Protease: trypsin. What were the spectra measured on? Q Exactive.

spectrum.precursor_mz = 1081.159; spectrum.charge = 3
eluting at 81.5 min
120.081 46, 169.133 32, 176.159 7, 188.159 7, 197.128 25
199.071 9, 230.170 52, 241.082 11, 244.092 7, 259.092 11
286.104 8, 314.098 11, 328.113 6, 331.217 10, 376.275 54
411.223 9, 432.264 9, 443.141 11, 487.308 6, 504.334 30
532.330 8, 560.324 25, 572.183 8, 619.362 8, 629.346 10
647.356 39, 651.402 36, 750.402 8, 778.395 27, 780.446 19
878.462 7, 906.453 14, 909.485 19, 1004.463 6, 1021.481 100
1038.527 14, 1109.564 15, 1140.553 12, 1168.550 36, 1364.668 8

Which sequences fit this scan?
{"(tmt)-TTQSMQDFPVVDS(ph)EEEAEEEFQK(tmt)": "99%"}

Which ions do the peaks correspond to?
120.081: immonium F, 169.133: int. PV-CO, 197.128: int. PV, 230.170: tag ion, 241.082: int. EE-H2O, 244.092: int. QD, 259.092: int. EE, 331.217: b1, 376.275: y1, 411.223: int. PVVD, 432.264: b2, 487.308: y2-NH3, 504.334: y2, 532.330: a3, 560.324: b3, 619.362: a4, 629.346: b4-H2O, 647.356: b4, 651.402: y3, 750.402: a5, 778.395: b5, 780.446: y4, 878.462: a6, 906.453: b6, 909.485: y5, 1004.463: b7-NH3, 1021.481: b7, 1038.527: y6, 1109.564: y7, 1140.553: a8, 1168.550: b8, 1364.668: b10

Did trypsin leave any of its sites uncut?
No missed cleavages.

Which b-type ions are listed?
b1, b2, b3, b4, b5, b6, b7, b8 and b10.

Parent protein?
Tuftelin-interacting protein 11 (TFIP11, Q9UBB9), residues 198 to 220.